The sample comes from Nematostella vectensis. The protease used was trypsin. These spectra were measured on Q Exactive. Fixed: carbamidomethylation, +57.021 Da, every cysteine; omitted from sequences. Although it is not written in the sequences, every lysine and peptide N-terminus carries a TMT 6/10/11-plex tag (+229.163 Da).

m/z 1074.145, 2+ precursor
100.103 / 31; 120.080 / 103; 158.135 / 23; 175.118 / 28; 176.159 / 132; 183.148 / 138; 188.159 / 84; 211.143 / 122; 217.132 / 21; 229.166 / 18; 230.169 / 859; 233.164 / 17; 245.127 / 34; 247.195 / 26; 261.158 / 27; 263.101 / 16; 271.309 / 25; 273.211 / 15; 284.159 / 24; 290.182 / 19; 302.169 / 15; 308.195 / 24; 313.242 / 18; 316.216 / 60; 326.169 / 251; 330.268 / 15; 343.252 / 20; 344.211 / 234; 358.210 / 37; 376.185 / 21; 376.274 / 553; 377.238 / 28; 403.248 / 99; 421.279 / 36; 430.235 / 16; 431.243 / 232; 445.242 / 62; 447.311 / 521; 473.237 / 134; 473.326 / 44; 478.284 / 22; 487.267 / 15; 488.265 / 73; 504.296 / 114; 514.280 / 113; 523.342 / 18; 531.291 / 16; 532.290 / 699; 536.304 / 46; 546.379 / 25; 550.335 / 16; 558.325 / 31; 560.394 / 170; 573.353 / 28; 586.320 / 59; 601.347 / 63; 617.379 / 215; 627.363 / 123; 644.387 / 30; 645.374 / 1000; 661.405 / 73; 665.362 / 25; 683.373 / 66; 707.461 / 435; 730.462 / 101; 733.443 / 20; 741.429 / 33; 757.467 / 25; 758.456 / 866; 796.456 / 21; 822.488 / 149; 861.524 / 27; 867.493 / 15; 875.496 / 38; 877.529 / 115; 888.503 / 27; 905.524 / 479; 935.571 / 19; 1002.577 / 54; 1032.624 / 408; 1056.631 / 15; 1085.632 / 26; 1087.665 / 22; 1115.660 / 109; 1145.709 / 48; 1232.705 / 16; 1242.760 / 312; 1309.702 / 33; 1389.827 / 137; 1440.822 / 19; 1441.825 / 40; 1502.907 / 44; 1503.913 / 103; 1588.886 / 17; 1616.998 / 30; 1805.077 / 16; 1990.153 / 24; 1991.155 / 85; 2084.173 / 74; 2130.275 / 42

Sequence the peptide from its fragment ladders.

For the precursor at m/z 1074.145 in charge state 2+, the neutral mass is 2146.275 Da.

y series, reading in from the C-terminus, initial value water plus a proton (19.018):
y1 376.274: +357.256 = K(+229.16)
y2 447.311: +71.037 = A
y3 560.394: +113.083 = L/I
y4 707.461: +147.067 = F
y5 822.488: +115.027 = D
y6 935.571: +113.083 = L/I
y7 1032.624: +97.053 = P
y8 1145.709: +113.085 = L/I
y9 1242.760: +97.051 = P
y10 1389.827: +147.067 = F
y11 1502.907: +113.080 = L/I
Taking the last y ion from MH+ leaves 644.38 = an open gap

Starting from a proton (1.007), the b series reads from the N-terminus:
b1 344.211: +343.204 = N with the terminal +229.16
b2 431.243: +87.032 = S
b3 532.290: +101.047 = T
b4 645.374: +113.084 = L/I
b5 758.456: +113.082 = L/I
b6 905.524: +147.068 = F
b7 1002.577: +97.053 = P
b8 1115.660: +113.083 = L/I
b(n) 1440.822: +325.162 = an open gap

Answer: the peptide is NSTIIFPLPIDFIAK, with calculated mass 2146.281 Da. Caveat: nothing in these steps tells L from I.

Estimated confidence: 99%
Labelled peaks:
645.374 → b4
758.456 → b5
230.169 → cleaved tag
532.290 → b3
376.274 → y1
447.311 → y2
905.524 → b6
707.461 → y4
1032.624 → y7
1242.760 → y9
326.169 → internal-PID
344.211 → b1
431.243 → b2
617.379 → a4
560.394 → y3
822.488 → y5
183.148 → internal-PL-CO
1389.827 → y10
473.237 → internal-PIDF
627.363 → b4-H2O
211.143 → internal-PL
877.529 → a6
504.296 → a3
514.280 → b3-H2O
1115.660 → b8
120.080 → Imm-F
730.462 → a5
403.248 → a2
683.373 → internal-PLPIDF
316.216 → a1
586.320 → internal-PIDFI
1002.577 → b7
1145.709 → y8
536.304 → internal-PLPID
1502.907 → y11
358.210 → internal-IFP
421.279 → internal-PLPI
245.127 → internal-FP
741.429 → b5-NH3
573.353 → y8++
261.158 → internal-IF
888.503 → b6-NH3
308.195 → internal-PLP
284.159 → internal-STI-H2O
1087.665 → a8
217.132 → internal-FP-CO
376.185 → internal-IDF
935.571 → y6
1440.822 → b11
233.164 → internal-IF-CO
263.101 → internal-DF
302.169 → internal-STI